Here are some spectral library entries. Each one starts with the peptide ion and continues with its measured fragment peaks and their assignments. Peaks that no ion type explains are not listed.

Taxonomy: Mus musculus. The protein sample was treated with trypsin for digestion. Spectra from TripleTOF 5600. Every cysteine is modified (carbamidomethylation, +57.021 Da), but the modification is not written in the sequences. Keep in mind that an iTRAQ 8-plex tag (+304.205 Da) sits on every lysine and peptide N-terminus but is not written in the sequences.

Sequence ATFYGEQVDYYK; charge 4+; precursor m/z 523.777
[101.070 0.05](Imm-Q) [102.053 0.05](Imm-E) [136.075 1.00](Imm-Y) [159.077 0.05](int GE-CO) [187.070 0.12](int GE) [305.210 0.13](whole tag) [348.253 0.05](a1) [376.248 0.36](b1)
[451.318 0.42](y1) [459.284 0.21](b2-H2O) [477.292 0.18](b2) [606.355 0.11](b3-H2O) [614.381 0.14](y2) [624.364 0.19](b3) [759.428 0.05](y3-H2O) [787.425 0.06](b4)
[844.442 0.05](b5)
P(correct): 0.99

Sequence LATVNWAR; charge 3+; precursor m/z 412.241
[112.087 0.09](Imm-R-NH3) [158.092 0.18](y1-NH3) [159.091 0.28](Imm-W) [173.127 0.41](int TV-CO) [175.118 0.51](y1) [183.113 0.12](int TV-H2O) [201.123 0.11](int TV) [229.127 0.15](y2-NH3)
[246.154 0.16](y2) [390.299 0.17](a1) [415.215 0.09](y3-NH3) [418.294 1.00](b1) [432.235 0.29](y3) [489.331 0.29](b2) [529.255 0.25](y4-NH3) [546.278 0.72](y4)
[572.376 0.21](b3-H2O) [590.377 0.10](b3) [645.344 0.27](y5) [746.397 0.09](y6)
P(correct): 0.90